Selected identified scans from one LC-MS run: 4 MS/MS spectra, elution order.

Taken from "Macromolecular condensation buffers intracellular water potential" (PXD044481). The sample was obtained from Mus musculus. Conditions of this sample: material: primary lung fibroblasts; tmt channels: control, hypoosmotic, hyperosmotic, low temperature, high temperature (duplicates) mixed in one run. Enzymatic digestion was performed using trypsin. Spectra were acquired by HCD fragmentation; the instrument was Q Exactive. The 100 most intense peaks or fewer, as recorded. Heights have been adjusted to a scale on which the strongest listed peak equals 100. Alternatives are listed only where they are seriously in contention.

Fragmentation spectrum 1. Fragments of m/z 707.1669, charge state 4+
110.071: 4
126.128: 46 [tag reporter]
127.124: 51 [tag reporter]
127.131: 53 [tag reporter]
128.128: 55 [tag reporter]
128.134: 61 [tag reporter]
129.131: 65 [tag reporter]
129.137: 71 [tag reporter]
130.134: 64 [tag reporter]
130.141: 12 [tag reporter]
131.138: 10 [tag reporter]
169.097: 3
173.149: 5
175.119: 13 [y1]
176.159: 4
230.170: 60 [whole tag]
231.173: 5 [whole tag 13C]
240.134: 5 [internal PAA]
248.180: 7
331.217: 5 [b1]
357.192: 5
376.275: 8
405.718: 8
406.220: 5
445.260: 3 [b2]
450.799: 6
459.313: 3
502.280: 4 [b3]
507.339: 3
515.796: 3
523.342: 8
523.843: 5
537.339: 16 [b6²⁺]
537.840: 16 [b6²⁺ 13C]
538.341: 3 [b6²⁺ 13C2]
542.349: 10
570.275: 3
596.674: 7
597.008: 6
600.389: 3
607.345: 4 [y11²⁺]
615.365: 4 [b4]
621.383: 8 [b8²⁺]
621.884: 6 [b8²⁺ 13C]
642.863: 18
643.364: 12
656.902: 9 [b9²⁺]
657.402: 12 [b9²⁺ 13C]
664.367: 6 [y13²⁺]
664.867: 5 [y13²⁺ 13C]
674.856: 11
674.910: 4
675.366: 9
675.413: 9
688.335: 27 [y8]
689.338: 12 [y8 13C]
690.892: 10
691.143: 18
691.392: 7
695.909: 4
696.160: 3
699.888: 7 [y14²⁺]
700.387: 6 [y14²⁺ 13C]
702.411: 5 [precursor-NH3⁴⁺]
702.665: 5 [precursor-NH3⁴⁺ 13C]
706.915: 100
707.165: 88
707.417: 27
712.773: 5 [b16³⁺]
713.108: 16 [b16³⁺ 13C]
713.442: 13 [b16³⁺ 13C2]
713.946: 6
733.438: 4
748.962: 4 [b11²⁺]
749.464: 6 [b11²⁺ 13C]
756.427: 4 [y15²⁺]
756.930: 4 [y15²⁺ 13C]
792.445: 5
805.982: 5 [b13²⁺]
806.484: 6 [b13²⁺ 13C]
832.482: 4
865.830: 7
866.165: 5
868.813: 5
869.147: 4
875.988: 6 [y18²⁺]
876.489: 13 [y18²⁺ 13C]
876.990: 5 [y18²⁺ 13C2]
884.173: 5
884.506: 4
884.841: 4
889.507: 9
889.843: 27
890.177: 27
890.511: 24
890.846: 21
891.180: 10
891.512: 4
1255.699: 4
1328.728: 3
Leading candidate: (+229.16)-TNGLTK(+229.16)PAALAGGPAK(+229.16)PGGTGGSR selected as M+2 (prob. 0.99)
Formula: C114[13C]12H214N33[15N]3O36
Bonds covered: 12 of 23
Protein: Cullin-4A (Cul4a, Q3TCH7)
Protein positions: 18-41
Stretches of unproven order: T5-K6, P7-A8, P14-K16, P17-S23

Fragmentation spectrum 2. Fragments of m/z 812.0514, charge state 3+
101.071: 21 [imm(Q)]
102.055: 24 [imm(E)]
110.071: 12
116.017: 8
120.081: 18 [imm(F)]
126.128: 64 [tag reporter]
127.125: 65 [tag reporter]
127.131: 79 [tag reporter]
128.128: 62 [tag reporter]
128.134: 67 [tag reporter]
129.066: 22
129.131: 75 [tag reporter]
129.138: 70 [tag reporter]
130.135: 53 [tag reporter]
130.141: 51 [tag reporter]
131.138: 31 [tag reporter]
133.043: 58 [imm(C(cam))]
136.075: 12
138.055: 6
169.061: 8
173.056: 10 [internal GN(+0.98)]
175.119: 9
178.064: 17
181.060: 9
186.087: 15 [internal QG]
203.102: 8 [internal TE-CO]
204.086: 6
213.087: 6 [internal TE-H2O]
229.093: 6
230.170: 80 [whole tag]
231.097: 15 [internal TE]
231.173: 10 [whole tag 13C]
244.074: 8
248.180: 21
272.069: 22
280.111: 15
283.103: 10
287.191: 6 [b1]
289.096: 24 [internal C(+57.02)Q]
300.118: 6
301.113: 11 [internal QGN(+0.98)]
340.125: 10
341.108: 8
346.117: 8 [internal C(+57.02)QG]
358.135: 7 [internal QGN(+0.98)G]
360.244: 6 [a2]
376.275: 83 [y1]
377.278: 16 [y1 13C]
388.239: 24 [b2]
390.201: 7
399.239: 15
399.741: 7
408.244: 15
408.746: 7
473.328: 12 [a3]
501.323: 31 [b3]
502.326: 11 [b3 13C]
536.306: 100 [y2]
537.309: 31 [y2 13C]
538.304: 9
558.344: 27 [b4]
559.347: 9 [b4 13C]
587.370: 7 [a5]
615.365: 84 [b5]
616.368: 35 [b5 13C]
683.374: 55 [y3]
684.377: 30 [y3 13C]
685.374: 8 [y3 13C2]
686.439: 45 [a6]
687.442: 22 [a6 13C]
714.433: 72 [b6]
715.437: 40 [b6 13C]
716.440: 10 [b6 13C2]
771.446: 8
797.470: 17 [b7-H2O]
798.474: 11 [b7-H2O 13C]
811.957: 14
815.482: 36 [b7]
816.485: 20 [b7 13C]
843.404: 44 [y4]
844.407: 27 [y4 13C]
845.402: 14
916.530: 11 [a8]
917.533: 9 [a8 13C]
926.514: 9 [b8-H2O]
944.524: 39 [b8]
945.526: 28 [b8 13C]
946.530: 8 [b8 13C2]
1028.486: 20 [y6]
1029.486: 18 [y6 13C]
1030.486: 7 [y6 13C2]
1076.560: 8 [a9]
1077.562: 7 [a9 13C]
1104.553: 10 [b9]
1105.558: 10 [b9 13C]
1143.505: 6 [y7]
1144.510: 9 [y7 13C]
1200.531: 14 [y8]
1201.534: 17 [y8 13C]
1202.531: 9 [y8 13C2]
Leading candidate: (+229.16)-GTLGGVTEC(+57.02)QGN(+0.98)GQC(+57.02)FC(+57.02)K(+229.16) selected as M+2 (prob. 0.90)
Formula: C94[13C]8H164N26[15N]2O34S3
Bonds covered: 16 of 17
Protein: Laminin subunit alpha-5 (Lama5, Q61001)
Protein positions: 788-805
Stretches of unproven order: G13-Q14

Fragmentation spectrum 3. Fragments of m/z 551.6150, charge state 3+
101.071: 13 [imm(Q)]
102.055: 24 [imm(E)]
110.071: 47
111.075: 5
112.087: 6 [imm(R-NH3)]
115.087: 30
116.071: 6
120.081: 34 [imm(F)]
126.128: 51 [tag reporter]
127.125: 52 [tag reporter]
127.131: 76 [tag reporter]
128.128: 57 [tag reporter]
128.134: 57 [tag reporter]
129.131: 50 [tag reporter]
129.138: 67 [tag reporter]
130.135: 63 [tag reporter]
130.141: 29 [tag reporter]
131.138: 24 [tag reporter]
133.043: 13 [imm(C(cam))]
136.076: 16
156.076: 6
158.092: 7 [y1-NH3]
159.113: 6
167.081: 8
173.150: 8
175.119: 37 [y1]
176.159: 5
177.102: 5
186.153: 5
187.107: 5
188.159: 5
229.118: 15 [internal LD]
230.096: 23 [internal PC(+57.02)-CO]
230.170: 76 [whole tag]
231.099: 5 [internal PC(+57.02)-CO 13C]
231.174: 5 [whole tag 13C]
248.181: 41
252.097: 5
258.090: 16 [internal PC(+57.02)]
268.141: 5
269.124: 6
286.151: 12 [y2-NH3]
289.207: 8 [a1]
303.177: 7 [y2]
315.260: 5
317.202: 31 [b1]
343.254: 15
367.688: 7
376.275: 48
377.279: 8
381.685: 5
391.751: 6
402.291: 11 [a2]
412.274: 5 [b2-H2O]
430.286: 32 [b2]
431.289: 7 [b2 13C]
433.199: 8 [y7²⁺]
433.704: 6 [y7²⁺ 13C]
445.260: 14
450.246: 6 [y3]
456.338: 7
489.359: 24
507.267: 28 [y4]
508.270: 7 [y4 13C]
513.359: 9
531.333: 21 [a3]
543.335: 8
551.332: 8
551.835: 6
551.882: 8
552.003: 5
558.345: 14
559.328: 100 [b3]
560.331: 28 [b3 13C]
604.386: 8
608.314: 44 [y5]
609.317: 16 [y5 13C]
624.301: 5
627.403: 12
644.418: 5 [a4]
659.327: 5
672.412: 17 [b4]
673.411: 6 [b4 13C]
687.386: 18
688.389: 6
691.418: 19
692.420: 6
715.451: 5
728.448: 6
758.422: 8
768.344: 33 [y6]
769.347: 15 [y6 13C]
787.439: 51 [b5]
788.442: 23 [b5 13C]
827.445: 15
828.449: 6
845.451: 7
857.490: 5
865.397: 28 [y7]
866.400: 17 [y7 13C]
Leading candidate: (+229.16)-SLELDPC(+57.02)TGFQR selected as M+1 (prob. 0.99)
Formula: C68[13C]4H115N18[15N]O23S
Bonds covered: 11 of 11
Protein: Poly(A)-specific ribonuclease PARN (Parn, Q8VDG3)
Protein positions: 192-203
Stretches of unproven order: none

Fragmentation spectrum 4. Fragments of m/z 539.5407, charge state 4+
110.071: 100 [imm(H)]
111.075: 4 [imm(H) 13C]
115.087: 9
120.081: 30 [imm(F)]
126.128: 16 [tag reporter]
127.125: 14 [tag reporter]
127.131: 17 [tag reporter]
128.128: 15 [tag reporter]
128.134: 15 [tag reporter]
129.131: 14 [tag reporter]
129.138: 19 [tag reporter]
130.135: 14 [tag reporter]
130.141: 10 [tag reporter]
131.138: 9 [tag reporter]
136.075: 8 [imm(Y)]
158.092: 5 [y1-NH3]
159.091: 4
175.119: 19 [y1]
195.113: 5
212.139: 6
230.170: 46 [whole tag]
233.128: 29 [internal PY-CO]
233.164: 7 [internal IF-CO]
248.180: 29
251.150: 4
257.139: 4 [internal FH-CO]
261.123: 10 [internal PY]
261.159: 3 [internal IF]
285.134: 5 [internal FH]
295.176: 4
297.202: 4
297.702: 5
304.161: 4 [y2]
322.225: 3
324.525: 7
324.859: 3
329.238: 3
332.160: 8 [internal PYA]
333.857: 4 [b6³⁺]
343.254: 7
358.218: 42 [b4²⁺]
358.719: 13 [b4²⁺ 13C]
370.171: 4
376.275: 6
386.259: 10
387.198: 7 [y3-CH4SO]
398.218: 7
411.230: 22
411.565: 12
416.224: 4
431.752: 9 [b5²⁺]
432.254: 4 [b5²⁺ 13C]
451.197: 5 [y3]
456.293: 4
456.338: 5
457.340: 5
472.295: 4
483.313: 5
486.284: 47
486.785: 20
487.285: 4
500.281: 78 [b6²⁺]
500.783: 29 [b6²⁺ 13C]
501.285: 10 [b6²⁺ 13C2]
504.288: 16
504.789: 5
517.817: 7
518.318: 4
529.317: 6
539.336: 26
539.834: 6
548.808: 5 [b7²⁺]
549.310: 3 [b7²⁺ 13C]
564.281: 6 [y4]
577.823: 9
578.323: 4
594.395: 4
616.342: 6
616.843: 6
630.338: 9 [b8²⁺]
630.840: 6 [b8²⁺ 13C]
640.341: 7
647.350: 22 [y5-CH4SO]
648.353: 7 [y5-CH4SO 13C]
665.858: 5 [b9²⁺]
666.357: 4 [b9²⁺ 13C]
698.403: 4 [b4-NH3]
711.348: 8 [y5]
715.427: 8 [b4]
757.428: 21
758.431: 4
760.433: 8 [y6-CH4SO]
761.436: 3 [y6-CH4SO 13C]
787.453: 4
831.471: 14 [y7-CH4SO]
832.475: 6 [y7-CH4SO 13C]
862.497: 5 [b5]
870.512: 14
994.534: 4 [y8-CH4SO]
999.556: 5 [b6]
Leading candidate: (+229.16)-TRLDFHPYAIFLM(+15.99)ER selected as M+1 (prob. 0.99)
Formula: C97[13C]4H153N24[15N]O25S
Bonds covered: 11 of 14
Protein: Prostacyclin synthase (Ptgis, O35074)
Protein positions: 93-107
Stretches of unproven order: T1-D4